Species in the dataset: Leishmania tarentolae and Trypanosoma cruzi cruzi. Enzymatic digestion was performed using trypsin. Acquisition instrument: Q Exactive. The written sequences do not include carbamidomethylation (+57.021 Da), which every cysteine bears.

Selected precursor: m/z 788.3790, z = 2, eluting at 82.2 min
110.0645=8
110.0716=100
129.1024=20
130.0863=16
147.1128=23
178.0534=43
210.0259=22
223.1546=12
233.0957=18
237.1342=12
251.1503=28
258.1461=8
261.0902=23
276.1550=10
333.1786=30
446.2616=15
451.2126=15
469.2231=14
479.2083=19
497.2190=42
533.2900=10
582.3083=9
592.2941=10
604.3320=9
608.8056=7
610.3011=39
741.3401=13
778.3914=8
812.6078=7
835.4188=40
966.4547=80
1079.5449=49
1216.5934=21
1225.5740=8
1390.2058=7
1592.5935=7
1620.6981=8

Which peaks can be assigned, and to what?
110.07 [imm. H], 966.45 [y10], 1079.54 [y11], 497.22 [b4], 835.42 [y9], 610.30 [b5], 333.18 [y3], 251.15 [internal-HL], 261.09 [b2], 147.11 [y1], 1216.59 [y12], 129.10 [y1-H2O], 479.21 [b4-H2O], 233.10 [a2], 130.09 [y1-NH3], 446.26 [y4], 469.22 [a4], 741.34 [b6], 237.13 [internal-VH], 223.15 [internal-HL-CO], 276.16 [y2], 533.29 [y5], 592.29 [b5-H2O], 604.33 [y6], 582.31 [a5], 1225.57 [b12-H2O], 778.39 [y8], 258.15 [y2-H2O], 608.81 [y12(2+)]

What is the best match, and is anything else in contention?
EMVHLMGSSASLGEK, near certain, 99%

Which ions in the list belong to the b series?
b2, b4, b5 and b6.

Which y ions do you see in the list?
y1, y2, y3, y4, y5, y6, y8, y9, y10, y11 and y12.